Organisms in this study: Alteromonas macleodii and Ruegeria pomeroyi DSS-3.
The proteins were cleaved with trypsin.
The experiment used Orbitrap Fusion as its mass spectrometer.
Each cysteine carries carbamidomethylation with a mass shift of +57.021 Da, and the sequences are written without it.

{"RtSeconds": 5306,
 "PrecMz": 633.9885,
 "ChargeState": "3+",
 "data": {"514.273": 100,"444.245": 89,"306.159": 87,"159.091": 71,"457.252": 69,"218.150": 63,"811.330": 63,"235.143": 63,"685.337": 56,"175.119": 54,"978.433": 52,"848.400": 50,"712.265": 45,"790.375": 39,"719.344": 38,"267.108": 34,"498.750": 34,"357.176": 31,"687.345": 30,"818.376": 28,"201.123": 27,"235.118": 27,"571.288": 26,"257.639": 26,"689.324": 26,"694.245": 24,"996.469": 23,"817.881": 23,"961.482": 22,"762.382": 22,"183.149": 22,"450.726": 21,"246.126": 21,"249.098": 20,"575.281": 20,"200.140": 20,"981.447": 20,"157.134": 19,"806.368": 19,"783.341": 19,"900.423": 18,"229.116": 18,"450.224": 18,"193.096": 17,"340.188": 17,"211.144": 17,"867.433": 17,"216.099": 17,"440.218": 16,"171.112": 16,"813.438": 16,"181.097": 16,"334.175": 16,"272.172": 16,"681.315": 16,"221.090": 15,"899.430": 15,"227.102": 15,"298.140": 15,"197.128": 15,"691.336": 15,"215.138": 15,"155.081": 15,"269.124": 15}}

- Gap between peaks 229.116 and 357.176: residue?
  A gap of 128.060 fits glutamine (Q), residue mass 128.059.

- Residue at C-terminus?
  Arginine, R.

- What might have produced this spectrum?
  1) VEQVGSPLELYNNPANR: near certain, 99%

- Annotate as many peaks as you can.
  457.252 y4, 685.337 y6, 175.119 y1, 848.400 y7, 357.176 b3, 201.123 a2, 571.288 y5, 961.482 y8, 229.116 b2
Another precursor seems to contribute: EHWGSDVIGMTNMPEAK [z=3] - 218.150 y2, 267.108 b2, 444.245 y4, 575.281 y5, 689.324 y6, 712.265 b6, 790.375 y7, 811.330 b7, 978.433 y9, 981.447 b9